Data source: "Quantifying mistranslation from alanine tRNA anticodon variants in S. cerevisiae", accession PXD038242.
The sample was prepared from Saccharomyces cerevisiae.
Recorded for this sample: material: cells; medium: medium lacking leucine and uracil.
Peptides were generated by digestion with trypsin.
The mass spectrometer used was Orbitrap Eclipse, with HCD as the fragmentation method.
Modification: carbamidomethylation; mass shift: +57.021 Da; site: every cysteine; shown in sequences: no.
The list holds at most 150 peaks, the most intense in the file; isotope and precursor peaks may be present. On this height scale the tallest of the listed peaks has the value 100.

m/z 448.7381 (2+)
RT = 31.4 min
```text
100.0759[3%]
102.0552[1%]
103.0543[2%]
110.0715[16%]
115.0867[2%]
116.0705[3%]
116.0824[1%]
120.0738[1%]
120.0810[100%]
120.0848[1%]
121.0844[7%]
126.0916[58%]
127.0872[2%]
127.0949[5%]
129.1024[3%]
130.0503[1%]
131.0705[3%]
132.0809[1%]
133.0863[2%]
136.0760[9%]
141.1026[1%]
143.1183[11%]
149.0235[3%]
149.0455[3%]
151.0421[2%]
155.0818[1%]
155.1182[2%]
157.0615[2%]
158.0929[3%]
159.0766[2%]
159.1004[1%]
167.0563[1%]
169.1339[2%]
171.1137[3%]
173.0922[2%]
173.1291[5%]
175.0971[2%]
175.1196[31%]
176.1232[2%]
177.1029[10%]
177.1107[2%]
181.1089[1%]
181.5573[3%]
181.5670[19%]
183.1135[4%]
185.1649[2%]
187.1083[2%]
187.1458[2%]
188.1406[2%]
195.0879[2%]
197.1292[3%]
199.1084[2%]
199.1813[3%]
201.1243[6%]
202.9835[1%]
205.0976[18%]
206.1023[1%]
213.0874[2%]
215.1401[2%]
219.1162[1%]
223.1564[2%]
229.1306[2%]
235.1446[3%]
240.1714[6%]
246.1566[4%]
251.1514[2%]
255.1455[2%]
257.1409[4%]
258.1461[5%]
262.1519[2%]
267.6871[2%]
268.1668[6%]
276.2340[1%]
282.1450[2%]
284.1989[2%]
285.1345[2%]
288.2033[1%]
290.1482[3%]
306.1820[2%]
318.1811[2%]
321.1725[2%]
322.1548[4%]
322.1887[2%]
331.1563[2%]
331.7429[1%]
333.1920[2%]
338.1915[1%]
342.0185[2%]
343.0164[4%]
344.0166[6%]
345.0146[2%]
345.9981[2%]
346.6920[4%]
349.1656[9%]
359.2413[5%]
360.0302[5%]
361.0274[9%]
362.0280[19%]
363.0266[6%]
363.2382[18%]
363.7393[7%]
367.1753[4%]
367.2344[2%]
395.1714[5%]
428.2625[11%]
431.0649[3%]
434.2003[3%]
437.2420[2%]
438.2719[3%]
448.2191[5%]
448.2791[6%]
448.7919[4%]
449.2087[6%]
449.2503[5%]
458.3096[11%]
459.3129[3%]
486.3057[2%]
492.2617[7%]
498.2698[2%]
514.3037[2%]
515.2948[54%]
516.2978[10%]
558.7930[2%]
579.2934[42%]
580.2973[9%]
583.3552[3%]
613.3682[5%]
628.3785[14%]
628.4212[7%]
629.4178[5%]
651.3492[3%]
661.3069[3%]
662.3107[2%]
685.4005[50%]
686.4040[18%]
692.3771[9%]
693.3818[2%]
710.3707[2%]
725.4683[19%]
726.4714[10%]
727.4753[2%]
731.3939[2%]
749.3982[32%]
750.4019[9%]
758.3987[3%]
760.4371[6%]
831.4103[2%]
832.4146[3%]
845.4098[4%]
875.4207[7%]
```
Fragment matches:
ion	m/z
y1+ +R	175.1196
y2+ +M[Oxidation]	322.1548
y3+ +K[Acetyl]	492.2617
y4+ +S	579.2934
y4++	290.1482
y5+ +L	692.3771
y5++	346.6920
y6+ +G	749.3982
b2+ +FG	205.0976
b3+ +L	318.1811
y1-NH3+	158.0929
y3-CH4SO+	428.2625
y4-CH4SO+	515.2948
y5-CH4SO+	628.3785
y6-CH4SO+	685.4005
y6-H2O+	731.3939
a2+	177.1029
int GLS	258.1461
immonium F	120.0810
immonium K(ac)-NH3	126.0916
immonium K(ac)	143.1183
immonium F isotope	121.0844
immonium K(ac)-NH3 isotope	127.0949
y1+ isotope	176.1232
b2+ isotope	206.1023
y4-CH4SO+ isotope	516.2978
y4+ isotope	580.2973
y6-CH4SO+ isotope	686.4040
y5+ isotope	693.3818
y6+ isotope	750.4019
Putative peptide: FGLSK[Acetyl]M[Oxidation]R (prob. 99%)
Mods: acetylation on K5 and oxidation on M6
Formula: C39H65N11O11S
Monoisotopic mass: 895.4586 Da
Mass error: +3.4 ppm
Cleavages seen: 6 of 6
Residues the ladder does not order: none